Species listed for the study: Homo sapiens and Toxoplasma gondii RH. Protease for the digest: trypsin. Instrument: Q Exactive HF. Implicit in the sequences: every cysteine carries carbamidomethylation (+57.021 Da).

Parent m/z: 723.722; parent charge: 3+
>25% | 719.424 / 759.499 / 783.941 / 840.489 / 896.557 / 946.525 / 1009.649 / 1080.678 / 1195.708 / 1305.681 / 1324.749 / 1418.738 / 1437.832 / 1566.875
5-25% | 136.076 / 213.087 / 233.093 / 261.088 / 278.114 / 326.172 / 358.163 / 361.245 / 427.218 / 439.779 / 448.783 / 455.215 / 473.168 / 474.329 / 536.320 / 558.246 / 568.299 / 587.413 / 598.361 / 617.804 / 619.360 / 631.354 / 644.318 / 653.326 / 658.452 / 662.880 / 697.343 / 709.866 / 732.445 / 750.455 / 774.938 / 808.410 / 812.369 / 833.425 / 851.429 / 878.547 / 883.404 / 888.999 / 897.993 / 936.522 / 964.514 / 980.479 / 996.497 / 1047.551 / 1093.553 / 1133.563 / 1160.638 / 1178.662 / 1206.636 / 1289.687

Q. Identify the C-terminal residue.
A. K (lysine).

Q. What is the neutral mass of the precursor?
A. 2168.144 Da, calculated as (m/z − 1.00728) × 3.

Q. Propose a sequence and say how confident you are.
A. YNPDIELEDAIHTAILTLK
Estimated probability: 0.99

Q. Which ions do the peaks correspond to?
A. 136.08 = immonium Y, 213.09 = int(PD), 261.09 = b2-NH3, 278.11 = b2, 326.17 = int(PDI), 358.16 = int(DIE), 361.25 = y3, 439.78 = y8-H2O^2, 448.78 = y8^2, 455.22 = int(PDIE), 473.17 = b4-NH3, 474.33 = y4, 568.30 = int(PDIEL), 587.41 = y5, 598.36 = y11^2, 631.35 = y17^3, 658.45 = y6, 662.88 = y12^2, 697.34 = int(PDIELE), 719.42 = y13^2, 759.50 = y7, 774.94 = y14-H2O^2, 783.94 = y14^2, 840.49 = y15^2, 878.55 = y8-H2O, 889.00 = y16-H2O^2, 896.56 = y8, 897.99 = y16^2, 946.53 = y17^2, 1009.65 = y9, 1080.68 = y10, 1195.71 = y11, 1324.75 = y12, 1437.83 = y13, 1566.88 = y14